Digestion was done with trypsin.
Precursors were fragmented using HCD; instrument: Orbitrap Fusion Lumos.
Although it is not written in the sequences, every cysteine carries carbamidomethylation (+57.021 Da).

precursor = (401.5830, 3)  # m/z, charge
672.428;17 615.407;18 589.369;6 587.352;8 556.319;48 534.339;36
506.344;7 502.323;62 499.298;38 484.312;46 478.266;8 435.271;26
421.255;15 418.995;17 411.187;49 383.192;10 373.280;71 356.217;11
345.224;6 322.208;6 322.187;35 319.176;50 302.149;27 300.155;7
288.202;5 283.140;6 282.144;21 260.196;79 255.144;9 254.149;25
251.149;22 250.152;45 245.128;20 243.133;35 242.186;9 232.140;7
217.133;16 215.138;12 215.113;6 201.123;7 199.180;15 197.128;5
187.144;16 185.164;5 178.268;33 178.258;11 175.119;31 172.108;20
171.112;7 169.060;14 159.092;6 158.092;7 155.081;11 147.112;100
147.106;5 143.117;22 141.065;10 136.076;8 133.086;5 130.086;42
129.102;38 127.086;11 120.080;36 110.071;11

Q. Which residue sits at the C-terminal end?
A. Arginine, written R.

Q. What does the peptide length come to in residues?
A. 12 amino acid residues.

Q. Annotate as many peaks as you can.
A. 110.071 imm. H, 158.092 y1-NH3, 175.119 y1, 215.113 y2-NH3, 232.140 y2, 250.152 y5²⁺, 251.149 b2, 322.187 b3, 345.224 y3, 421.255 internal HALV, 435.271 b4, 499.298 y5, 506.344 a5, 534.339 b5, 556.319 y6

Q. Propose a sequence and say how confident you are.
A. LHALVIGPGLGR
Estimated probability: 99%
Alternatives: none in contention

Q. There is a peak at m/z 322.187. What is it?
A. m/z 322.187, ion b3, the first 3 residues (LHA), charge 1+.